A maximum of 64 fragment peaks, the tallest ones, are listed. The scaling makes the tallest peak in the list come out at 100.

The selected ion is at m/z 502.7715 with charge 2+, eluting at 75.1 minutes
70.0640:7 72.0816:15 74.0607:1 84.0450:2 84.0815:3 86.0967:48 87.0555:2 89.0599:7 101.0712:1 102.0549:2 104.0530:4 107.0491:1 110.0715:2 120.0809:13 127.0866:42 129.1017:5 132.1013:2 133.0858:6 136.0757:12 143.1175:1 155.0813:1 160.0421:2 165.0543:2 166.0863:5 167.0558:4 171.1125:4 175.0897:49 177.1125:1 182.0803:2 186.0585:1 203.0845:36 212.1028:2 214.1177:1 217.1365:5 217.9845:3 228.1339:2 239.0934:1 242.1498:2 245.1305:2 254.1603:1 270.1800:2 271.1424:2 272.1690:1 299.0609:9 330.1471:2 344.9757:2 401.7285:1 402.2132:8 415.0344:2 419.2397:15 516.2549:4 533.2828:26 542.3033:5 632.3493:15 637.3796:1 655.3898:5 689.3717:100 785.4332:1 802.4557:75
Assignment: AMLGVNPRF (0.99)
Elemental formula: C45H73N13O11S
Bond coverage: 6 of 8
Taxon: Homo sapiens
Neutral mass: 1003.528 Da
Residues the ladder does not order: A1-M2, P7-R8
Fragment assignments: {"y(6)": 689.3717, "y(7)": 802.4557, "a(2)": 175.0897, "L/I immonium": 86.0967, "b(2)": 203.0845, "y(4)": 533.2828, "y(3)": 419.2397, "V immonium": 72.0816, "y(5)": 632.3493, "F immonium": 120.0809, "y(3)-NH3": 402.2132, "P immonium": 70.0640, "internal ML-CO": 217.1365, "y(1)": 166.0863, "y(4)-NH3": 516.2549, "M immonium": 104.0530, "internal LG": 171.1125, "internal ML": 245.1305, "internal NP": 212.1028, "N immonium": 87.0555, "internal LGV": 270.1800, "y(7)-NH3": 785.4332, "internal LG-CO": 143.1175, "y(7)++": 401.7285, "internal VN": 214.1177, "internal PR": 254.1603}

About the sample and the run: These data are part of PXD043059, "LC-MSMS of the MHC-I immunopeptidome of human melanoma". Material from Homo sapiens was analysed. Experimental condition: extract: MHC class I immunoprecipitated peptides. These peptides were analyzed without prior protease digestion. Note that the instrument was orbitrap.